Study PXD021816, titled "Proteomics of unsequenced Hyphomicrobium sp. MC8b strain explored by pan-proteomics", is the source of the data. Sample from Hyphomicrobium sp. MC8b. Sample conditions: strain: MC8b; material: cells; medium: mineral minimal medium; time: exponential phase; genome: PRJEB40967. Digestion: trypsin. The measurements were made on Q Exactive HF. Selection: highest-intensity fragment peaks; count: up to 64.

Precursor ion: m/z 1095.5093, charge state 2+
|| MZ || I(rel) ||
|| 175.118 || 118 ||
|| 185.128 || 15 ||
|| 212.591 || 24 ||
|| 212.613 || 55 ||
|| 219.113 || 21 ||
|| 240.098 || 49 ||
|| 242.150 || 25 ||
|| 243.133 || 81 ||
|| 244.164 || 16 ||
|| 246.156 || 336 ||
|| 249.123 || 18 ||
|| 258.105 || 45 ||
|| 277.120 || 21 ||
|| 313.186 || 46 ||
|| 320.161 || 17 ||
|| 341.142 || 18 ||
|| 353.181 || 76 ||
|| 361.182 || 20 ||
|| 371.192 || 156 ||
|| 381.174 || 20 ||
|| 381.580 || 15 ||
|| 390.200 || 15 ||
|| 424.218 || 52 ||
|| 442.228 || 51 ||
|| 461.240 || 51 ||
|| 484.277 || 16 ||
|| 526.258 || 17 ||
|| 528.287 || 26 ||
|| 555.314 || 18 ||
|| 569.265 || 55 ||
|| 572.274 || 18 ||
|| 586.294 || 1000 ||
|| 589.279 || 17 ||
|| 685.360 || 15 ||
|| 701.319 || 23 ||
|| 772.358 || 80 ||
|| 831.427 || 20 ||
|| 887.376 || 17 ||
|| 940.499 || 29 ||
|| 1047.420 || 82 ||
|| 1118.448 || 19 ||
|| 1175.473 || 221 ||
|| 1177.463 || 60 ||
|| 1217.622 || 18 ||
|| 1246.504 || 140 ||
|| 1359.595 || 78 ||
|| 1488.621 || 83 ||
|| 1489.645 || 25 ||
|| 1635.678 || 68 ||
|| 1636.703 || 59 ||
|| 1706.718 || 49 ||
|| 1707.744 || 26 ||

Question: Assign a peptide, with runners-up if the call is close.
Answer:
1. IEQLAFELAGAC[Carbamidomethyl]DADPQDAR, 0.99

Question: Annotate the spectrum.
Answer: y1 (175.12) | LA internal (185.13) | AF internal (219.11) | EQ-H2O internal (240.10) | QL internal (242.15) | b2 (243.13) | y2 (246.16) | FE-CO internal (249.12) | EQ internal (258.11) | FE internal (277.12) | QLA internal (313.19) | DPQ internal (341.14) | b3-H2O (353.18) | y3 (361.18) | b3 (371.19) | FEL internal (390.20) | EQLA internal (442.23) | LAFE internal (461.24) | b4 (484.28) | b5 (555.31) | y5-NH3 (569.27) | y5 (586.29) | b6-NH3 (685.36) | y6 (701.32) | y7 (772.36) | b7 (831.43) | y8 (887.38) | y9 (1047.42) | y10 (1118.45) | y11 (1175.47) | y12 (1246.50) | y13 (1359.60) | y14 (1488.62)

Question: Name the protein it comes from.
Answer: Glycine--tRNA ligase beta subunit (glyS, A0A1I7NQ94, Hyphomicrobium facile), residues 389 to 408.